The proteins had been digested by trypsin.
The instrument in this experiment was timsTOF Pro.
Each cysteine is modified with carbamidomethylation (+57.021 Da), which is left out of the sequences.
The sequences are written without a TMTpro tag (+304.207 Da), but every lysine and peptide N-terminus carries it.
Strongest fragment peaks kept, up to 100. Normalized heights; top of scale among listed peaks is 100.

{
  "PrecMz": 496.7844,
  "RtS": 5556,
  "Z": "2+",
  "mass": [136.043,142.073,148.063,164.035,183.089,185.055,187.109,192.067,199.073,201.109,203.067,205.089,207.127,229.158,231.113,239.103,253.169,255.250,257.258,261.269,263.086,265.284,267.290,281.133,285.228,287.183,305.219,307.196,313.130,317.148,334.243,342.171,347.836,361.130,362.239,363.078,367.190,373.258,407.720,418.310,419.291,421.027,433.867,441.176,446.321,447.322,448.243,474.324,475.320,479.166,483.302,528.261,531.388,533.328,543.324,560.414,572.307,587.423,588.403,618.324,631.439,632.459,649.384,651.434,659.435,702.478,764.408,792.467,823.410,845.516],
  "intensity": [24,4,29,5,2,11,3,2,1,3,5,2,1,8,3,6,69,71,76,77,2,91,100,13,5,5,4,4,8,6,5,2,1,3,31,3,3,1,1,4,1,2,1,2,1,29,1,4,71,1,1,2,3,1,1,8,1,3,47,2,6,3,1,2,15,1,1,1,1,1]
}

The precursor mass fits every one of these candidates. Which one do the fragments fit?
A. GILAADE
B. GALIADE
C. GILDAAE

Candidate A.

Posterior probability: 98%
Assignments: 148.06 is y_1, 263.09 is y_2, 362.24 is b_1, 475.32 is b_2, 588.40 is b_3, 659.44 is b_4, 845.52 is b_6, 334.24 is a_1, 447.32 is a_2, 560.41 is a_3